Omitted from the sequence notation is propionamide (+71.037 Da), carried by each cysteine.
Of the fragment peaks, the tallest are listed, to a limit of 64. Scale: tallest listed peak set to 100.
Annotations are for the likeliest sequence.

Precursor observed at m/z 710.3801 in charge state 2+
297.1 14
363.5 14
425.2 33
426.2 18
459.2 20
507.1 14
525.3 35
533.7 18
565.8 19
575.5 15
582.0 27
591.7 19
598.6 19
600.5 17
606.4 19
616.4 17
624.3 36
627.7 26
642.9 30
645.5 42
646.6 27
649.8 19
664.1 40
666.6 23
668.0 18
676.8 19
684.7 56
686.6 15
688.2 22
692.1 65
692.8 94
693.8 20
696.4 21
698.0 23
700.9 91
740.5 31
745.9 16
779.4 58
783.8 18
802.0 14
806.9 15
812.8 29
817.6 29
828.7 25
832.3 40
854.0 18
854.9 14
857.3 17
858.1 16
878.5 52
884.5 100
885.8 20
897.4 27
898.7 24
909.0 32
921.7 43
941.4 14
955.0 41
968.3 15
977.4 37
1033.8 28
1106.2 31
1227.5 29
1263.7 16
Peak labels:
| m/z | ion |
|---|---|
| 664.1 | y6 |
| 779.4 | y7 +D |
| 878.5 | y8 +V |
| 977.4 | y9 +V |
| 1106.2 | y10 +E |
| 968.3 | b10 |
| 297.1 | b4-NH3 |
| 425.2 | b5-H2O |
| 700.9 | prec-H2O++ |
Candidates, best first:
1. ANGAEVVDVLTGFK | 0.98
Theoretical neutral mass: 1418.7405 Da
Mass error: +3.6 ppm
Share of listed intensity explained: 20%
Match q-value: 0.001
From protein: Phosphoglucomutase (CPZ25_010905, A0A4P9C8Q9)
Residues: 361-374
Taxon: Eubacterium maltosivorans

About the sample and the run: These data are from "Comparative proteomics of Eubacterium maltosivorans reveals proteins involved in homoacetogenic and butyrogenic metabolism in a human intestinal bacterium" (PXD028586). Organism(s): Eubacterium maltosivorans. Eubacterium maltosivorans, a human intestinal acetogen, was grown on lactate plus acetate, on H2/CO2, or on glucose to find proteins involved in lactate use and in the Wood-Ljungdahl pathway. Cell proteomes from each growth condition (three biological replicates each) were compared. Digestion: trypsin. Instrument: LTQ Orbitrap (fragmentation by CID). Fragment masses are of low resolution, good to about 0.5 m/z.